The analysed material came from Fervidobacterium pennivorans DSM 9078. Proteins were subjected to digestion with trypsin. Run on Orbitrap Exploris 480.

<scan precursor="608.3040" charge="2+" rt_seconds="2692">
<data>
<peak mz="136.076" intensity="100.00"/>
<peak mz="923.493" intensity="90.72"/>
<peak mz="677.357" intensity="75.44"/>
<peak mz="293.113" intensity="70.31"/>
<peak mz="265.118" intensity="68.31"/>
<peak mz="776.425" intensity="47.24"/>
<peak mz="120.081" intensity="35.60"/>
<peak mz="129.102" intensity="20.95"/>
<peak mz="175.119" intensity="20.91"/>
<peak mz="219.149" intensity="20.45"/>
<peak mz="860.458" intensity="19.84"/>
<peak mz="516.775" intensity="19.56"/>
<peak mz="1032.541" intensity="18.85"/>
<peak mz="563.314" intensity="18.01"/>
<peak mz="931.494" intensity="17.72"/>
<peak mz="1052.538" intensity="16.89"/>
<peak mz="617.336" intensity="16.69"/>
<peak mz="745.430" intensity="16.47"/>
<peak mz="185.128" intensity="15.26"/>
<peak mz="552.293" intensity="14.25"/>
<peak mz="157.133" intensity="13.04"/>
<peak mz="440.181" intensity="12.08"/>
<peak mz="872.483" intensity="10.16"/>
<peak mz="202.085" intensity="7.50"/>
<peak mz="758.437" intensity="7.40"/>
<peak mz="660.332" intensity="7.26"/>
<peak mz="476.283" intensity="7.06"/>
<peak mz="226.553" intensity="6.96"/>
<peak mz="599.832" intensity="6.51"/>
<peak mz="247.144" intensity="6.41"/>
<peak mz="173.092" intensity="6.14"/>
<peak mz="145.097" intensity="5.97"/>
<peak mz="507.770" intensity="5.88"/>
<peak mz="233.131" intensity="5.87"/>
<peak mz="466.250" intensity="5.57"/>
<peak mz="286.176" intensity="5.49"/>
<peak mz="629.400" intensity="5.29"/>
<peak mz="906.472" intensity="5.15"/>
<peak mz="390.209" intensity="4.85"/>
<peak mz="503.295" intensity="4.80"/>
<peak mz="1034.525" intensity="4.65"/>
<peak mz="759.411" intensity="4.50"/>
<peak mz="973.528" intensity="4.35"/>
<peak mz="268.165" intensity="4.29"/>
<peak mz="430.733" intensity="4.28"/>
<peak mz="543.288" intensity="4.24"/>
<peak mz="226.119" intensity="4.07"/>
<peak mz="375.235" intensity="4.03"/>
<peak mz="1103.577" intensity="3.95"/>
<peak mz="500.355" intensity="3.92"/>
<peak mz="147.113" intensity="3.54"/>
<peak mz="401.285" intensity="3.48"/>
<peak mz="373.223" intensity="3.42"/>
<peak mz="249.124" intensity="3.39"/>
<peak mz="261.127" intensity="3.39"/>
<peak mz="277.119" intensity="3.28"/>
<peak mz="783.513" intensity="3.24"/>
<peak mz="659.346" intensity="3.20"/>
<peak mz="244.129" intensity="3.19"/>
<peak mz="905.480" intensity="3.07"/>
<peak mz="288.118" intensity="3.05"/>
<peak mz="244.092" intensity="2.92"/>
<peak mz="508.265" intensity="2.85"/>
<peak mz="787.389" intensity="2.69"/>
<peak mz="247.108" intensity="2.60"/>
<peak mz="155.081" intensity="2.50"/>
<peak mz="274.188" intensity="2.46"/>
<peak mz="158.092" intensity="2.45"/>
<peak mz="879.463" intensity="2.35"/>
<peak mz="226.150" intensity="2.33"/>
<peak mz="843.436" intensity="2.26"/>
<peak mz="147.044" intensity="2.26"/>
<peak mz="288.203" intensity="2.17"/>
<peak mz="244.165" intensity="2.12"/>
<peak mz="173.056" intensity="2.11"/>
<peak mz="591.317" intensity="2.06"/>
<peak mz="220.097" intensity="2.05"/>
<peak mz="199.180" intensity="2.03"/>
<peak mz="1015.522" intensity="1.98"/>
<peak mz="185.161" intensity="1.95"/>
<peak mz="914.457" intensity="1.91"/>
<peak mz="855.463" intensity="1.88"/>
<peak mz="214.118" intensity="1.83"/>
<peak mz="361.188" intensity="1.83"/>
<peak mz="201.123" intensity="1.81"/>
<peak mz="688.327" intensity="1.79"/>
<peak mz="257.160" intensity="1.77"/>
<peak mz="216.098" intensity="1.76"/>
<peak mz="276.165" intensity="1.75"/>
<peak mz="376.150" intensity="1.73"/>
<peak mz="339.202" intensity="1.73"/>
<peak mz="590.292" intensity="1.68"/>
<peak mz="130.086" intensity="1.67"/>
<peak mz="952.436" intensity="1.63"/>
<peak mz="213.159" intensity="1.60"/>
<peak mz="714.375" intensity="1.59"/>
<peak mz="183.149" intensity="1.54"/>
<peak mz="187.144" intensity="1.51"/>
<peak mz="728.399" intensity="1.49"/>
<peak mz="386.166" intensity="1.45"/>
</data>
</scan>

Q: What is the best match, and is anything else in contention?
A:
1. YEFVNSTTVR (99%)

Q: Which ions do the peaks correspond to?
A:
136.08	imm. Y
923.49	y(8)
677.36	y(6)
293.11	b(2)
265.12	a(2)
776.43	y(7)
120.08	imm. F
175.12	y(1)
219.15	FV-CO internal
563.31	y(5)
1052.54	y(9)
440.18	b(3)
660.33	y(6)-NH3
476.28	y(4)
247.14	FV internal
906.47	y(8)-NH3
1034.53	y(9)-H2O
375.24	y(3)
249.12	EF-CO internal
277.12	EF internal
659.35	y(6)-H2O
905.48	y(8)-H2O
274.19	y(2)
158.09	y(1)-NH3
214.12	VN internal
361.19	FVN internal
201.12	TV internal
257.16	y(2)-NH3

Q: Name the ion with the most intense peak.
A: It is imm. Y at m/z 136.076: the immonium ion of tyrosine.